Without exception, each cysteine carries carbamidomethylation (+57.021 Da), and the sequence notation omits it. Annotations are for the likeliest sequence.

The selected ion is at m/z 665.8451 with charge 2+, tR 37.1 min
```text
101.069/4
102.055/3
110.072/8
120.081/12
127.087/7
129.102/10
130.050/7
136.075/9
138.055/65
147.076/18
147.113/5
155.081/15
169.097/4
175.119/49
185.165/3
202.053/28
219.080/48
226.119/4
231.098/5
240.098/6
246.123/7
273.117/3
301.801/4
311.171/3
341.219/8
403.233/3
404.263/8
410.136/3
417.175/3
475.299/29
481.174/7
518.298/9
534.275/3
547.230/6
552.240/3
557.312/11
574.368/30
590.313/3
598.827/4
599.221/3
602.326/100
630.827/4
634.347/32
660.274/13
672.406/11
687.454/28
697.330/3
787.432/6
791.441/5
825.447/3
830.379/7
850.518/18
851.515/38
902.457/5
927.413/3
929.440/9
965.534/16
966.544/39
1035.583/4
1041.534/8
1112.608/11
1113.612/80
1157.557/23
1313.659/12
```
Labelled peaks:
- y1, 175.119
- b2, 219.080
- y5, 574.368
- y4, 475.299
- y6, 687.454
- y7, 850.518
- y8, 965.534
- b2-CH4SO, 155.081
- imm(F), 120.081
- y9, 1112.608
- imm(Y), 136.075
- y3, 404.263
- b4, 481.174
- b4-CH4SO, 417.175
- b8, 927.413
- M[+15.9949]FD internal, 410.136
Assignment: AM[+15.9949]FDYLVATKR 0.99
Calculated mass: 1329.6751 Da
Stretches of unproven order: A1-M2, T9-K10

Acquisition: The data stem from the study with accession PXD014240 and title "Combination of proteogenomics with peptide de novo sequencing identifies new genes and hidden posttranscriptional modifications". Sample from Sordaria macrospora. Conditions of this sample: strain: R19027 (wild type); genotype: wild type; genome: PRJNA391581; material: mycelium; time: 7 days; medium: BMM liquid medium; method: trypsin digestion, pH 8. Digestion: trypsin.